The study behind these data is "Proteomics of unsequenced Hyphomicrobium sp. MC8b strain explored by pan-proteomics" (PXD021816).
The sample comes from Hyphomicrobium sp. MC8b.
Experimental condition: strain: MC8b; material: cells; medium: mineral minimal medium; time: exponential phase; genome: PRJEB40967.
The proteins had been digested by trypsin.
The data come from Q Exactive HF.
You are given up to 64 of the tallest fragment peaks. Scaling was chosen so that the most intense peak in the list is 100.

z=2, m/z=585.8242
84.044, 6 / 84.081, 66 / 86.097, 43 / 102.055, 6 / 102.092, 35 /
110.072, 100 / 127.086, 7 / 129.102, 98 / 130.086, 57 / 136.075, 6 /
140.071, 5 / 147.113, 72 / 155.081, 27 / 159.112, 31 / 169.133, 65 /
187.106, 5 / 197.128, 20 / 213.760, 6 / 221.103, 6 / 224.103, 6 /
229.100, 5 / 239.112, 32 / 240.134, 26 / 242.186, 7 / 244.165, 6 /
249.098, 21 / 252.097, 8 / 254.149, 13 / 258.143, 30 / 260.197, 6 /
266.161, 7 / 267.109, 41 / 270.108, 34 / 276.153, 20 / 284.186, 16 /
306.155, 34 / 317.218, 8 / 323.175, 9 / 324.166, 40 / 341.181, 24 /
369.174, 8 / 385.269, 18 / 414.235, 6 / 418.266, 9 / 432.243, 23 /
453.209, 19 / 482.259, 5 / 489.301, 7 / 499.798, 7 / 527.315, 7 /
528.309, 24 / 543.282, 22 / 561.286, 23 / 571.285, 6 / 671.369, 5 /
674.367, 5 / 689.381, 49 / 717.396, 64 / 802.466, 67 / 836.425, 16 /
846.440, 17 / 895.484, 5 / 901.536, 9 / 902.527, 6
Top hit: DGPVLKEGVEK
Posterior probability: 0.99
Calculated mass: 1169.6292 Da; Cleavages seen: 9 of 10; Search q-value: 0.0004; Protein match: Succinate dehydrogenase flavoprotein subunit (SAMN04488557_3287, A0A1I7NSN5); Location: 497-507; Measured neutral mass: 1169.634 Da
Explained peaks: 129.102 = y1-H2O, 147.113 = y1, 802.466 = y7, 84.081 = imm. K-NH3, 130.086 = y1-NH3, 689.381 = y6, 86.097 = imm. L/I, 270.108 = b3, 258.143 = y2-H2O, 528.309 = y10^2, 341.181 = a4, 432.243 = y4, 561.286 = y5, 543.282 = y5-H2O, 276.153 = y2, 254.149 = int. GPV, 901.536 = y8, 252.097 = b3-H2O, 369.174 = b4, 499.798 = y9^2, 102.055 = imm. E, 84.044 = imm. E-H2O, 414.235 = y4-H2O, 895.484 = b9, 671.369 = y6-H2O, 482.259 = b5